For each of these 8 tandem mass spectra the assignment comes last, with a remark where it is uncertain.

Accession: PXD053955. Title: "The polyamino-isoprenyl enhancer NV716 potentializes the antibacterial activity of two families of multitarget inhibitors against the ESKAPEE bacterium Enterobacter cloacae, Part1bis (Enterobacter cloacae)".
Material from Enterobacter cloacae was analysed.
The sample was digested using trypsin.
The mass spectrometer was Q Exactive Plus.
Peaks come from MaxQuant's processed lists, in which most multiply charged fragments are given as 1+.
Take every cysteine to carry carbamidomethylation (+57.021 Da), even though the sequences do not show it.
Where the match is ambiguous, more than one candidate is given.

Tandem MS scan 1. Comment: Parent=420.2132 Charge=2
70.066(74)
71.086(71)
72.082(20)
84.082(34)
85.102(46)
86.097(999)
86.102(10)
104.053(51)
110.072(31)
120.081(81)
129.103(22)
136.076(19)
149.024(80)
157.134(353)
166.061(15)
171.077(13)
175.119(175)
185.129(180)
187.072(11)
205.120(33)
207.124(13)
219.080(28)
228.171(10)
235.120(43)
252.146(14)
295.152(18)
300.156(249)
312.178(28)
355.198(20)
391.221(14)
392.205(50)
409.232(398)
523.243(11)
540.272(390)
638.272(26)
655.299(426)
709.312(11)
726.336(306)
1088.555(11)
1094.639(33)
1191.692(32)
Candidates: {"LADMPHR": 0.99}
Calculated mass: 838.4120 Da | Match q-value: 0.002 | Residues the ladder does not order: none
Fragment matches:
immonium P: 70.066
immonium L/I: 86.097
immonium M: 104.053
immonium H: 110.072
a2: 157.134
y1: 175.119
b2: 185.129
AD internal: 187.072
PH-CO internal: 207.124
PH internal: 235.120
y2-NH3: 295.152
b3: 300.156
y2: 312.178
y3-H2O: 391.221
y3-NH3: 392.205
y3: 409.232
y4-NH3: 523.243
y4: 540.272
y5-NH3: 638.272
y5: 655.299
y6-NH3: 709.312
y6: 726.336

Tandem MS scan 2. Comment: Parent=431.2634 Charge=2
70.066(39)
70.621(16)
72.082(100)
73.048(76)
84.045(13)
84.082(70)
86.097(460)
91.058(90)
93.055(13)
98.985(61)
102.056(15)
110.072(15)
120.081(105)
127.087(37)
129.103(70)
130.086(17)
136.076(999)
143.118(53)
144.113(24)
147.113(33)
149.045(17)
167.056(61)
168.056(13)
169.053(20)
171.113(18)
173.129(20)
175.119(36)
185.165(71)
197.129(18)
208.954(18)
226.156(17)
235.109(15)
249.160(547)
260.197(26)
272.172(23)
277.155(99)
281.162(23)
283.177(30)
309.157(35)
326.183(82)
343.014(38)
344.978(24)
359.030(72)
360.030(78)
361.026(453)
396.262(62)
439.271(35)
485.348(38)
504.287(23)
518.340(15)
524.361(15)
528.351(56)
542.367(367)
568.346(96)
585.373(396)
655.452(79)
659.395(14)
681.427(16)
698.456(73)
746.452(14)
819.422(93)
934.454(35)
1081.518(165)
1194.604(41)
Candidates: {"YLGPK(carb)LK": 0.90}
Calculated mass: 860.5120 Da | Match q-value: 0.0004 | Protein: Small ribosomal subunit protein uS4 (rpsD, A0A0M3F0X6) | Residues the ladder does not order: P4-K5
Fragment matches:
immonium P: 70.066
immonium K-NH3: 84.082
immonium L/I: 86.097
y1-H2O: 129.103
y1-NH3: 130.086
immonium Y: 136.076
LG-CO internal: 143.118
y1: 147.113
LG internal: 171.113
a2: 249.160
y2: 260.197
b2: 277.155
GPK(carb) internal: 326.183
y4: 528.351
y5-NH3: 568.346
y5: 585.373
y6-NH3: 681.427
y6: 698.456

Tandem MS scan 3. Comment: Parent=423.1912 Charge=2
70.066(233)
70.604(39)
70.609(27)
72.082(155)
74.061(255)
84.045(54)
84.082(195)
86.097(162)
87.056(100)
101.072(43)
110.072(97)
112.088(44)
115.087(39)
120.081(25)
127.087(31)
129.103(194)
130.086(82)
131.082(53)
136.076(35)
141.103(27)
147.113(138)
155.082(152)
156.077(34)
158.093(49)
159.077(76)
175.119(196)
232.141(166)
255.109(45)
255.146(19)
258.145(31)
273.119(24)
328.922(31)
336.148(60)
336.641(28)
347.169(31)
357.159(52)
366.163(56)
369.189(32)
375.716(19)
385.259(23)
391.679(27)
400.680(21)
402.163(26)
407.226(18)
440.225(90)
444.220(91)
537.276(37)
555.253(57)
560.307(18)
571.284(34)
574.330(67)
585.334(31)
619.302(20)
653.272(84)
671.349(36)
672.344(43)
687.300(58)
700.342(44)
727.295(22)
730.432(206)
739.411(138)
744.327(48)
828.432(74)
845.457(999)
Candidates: {"TGNT(fo)PDGR": 0.90}
Calculated mass: 844.3675 Da | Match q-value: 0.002 | Residues the ladder does not order: none
Fragment matches:
immonium P: 70.066
a1: 74.061
immonium N: 87.056
immonium R-NH3: 112.088
a2: 131.082
y1-NH3: 158.093
b2: 159.077
y1: 175.119
y2: 232.141
b3-H2O: 255.109
b3: 273.119
y3: 347.169
b4: 402.163
y4: 444.220
y5-H2O: 555.253
y6: 687.300
y7-NH3: 727.295
y7: 744.327

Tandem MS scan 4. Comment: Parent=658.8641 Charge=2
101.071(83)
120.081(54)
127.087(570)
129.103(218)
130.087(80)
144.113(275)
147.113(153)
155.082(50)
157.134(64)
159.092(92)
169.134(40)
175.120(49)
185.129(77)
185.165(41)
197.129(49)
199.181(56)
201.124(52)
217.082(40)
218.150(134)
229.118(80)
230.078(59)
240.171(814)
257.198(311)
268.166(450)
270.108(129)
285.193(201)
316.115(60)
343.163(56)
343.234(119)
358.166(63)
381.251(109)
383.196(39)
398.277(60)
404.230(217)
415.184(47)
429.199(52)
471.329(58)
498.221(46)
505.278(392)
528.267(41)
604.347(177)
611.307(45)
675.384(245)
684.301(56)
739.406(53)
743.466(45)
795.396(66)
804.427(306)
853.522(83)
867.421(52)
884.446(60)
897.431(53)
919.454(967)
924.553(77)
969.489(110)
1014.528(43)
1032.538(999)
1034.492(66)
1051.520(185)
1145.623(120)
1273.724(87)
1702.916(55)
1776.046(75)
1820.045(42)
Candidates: {"K(carb)LIDEAVTWAK": 0.90}
Calculated mass: 1315.7136 Da | Residues the ladder does not order: none
Fragment matches:
y1-H2O: 129.103
y1-NH3: 130.087
a1: 144.113
y1: 147.113
immonium W: 159.092
y2-NH3: 201.124
y2: 218.150
ID internal: 229.118
a2: 257.198
b2-NH3: 268.166
b2: 285.193
DEA internal: 316.115
b3-NH3: 381.251
b3: 398.277
y3: 404.230
DEAV internal: 415.184
IDEA internal: 429.199
y4: 505.278
y5: 604.347
y6: 675.384
y7: 804.427
y8: 919.454
y9-H2O: 1014.528
y9: 1032.538
y10: 1145.623

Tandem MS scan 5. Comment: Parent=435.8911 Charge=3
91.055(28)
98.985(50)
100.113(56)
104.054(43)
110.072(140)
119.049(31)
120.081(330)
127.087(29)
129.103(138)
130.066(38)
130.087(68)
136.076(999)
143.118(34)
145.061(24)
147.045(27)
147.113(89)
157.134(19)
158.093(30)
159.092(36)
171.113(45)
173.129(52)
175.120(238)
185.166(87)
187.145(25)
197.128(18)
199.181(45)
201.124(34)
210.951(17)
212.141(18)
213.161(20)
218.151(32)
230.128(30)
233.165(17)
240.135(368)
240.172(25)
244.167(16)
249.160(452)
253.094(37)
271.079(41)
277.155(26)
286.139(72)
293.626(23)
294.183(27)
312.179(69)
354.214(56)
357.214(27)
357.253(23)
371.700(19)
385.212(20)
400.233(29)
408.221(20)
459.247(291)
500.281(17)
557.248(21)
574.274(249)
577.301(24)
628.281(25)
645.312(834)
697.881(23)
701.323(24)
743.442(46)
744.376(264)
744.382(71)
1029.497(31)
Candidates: {"YIGS(fo)LVADFHR": 0.80, "(fo)-YIGSLVADFHR": 0.05}
Positional isomers that this scan does not fully resolve.
Fragment matches under the best match:
immonium H: 110.072
immonium F: 120.081
immonium Y: 136.076
IG-CO internal: 143.118
y1-NH3: 158.093
IG internal: 171.113
y1: 175.120
LV-CO internal: 185.166
LV internal: 213.161
y3²⁺: 230.128
a2: 249.160
b2: 277.155
IGS(fo) internal: 286.139
y2: 312.179
GS(fo)LV internal: 385.212
y3: 459.247
y4-NH3: 557.248
y4: 574.274
y5-NH3: 628.281
y5: 645.312
y6: 744.376

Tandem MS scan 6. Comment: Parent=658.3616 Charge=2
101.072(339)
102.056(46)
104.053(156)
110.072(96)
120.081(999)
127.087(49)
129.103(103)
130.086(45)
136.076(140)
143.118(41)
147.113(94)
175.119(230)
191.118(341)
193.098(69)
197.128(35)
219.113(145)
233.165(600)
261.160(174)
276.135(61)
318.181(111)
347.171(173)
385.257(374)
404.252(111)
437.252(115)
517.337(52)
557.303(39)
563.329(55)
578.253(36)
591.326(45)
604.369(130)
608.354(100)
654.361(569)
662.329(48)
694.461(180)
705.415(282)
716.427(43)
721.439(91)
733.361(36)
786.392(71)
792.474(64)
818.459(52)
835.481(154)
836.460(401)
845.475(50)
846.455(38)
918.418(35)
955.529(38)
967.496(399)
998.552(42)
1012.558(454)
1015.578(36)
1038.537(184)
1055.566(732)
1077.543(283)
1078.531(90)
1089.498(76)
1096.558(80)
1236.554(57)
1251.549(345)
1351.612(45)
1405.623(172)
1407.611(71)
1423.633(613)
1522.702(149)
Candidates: {"FLGYNLK(carb)YVR": 0.90}
Calculated mass: 1314.7085 Da | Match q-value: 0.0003 | Protein: Cysteine--tRNA ligase (cysS, A0A421ILF2) | Residues the ladder does not order: F1-L2, Y8-V9
Fragment matches:
immonium F: 120.081
immonium Y: 136.076
y1: 175.119
a2: 233.165
b2: 261.160
b3: 318.181
y3: 437.252
y4-NH3: 591.326
y4: 608.354
y5: 721.439
y6-NH3: 818.459
y6: 835.481
y7: 998.552
y8-NH3: 1038.537
y8: 1055.566

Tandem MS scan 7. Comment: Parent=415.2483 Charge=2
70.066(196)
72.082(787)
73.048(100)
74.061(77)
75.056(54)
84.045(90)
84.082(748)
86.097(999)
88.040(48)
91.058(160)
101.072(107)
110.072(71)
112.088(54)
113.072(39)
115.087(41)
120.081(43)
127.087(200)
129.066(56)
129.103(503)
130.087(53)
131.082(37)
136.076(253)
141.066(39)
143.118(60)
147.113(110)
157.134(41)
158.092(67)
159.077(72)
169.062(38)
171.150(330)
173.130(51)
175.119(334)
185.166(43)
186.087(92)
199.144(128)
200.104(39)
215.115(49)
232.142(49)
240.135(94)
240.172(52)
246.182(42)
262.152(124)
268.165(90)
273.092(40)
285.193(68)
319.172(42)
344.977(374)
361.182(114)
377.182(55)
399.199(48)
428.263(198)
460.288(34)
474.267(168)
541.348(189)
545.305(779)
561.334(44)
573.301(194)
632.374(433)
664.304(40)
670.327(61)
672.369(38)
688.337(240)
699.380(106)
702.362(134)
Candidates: {"LK(carb)AIGER": 0.90}
Calculated mass: 828.4818 Da | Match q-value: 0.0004 | Protein: tRNA pseudouridine synthase D (truD, A0A7H8UEI2) | Residues the ladder does not order: L1-K2, G5-E6
Fragment matches:
immonium E-H2O: 84.045
immonium L/I: 86.097
immonium R-NH3: 112.088
y1-NH3: 158.092
y1: 175.119
b2-NH3: 268.165
b2: 285.193
y3: 361.182
y4: 474.267
y5: 545.305
y6-NH3: 699.380

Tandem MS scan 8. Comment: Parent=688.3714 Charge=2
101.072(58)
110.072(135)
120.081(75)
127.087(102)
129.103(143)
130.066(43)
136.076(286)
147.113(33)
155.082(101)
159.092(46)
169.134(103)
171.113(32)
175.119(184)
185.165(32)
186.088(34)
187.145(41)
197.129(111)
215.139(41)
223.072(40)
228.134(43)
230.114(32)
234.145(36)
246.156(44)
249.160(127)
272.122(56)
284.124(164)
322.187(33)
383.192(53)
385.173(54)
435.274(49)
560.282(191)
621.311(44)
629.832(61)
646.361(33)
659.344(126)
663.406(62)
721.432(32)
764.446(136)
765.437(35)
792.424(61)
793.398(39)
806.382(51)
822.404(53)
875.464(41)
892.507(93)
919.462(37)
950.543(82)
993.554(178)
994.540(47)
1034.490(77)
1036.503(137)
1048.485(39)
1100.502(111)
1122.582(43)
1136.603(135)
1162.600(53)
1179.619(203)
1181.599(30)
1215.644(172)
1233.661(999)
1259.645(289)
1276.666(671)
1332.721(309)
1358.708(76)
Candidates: {"VPGETQTGK(carb)LFR": 0.90}
Calculated mass: 1374.7256 Da | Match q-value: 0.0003 | Protein: Chaperone protein DnaJ (dnaJ, A0A7H8U950) | Residues the ladder does not order: G8-K9
Fragment matches:
immonium Q: 101.072
immonium F: 120.081
a2: 169.134
y1: 175.119
b2: 197.129
PGE internal: 284.124
y2: 322.187
b4: 383.192
PGET internal: 385.173
y3: 435.274
y11-H2O²⁺: 629.832
y5-NH3: 646.361
y5: 663.406
y6: 764.446
y7-NH3: 875.464
y7: 892.507
y8: 993.554
y9: 1122.582
y10-NH3: 1162.600
y10: 1179.619
y11-NH3: 1259.645
y11: 1276.666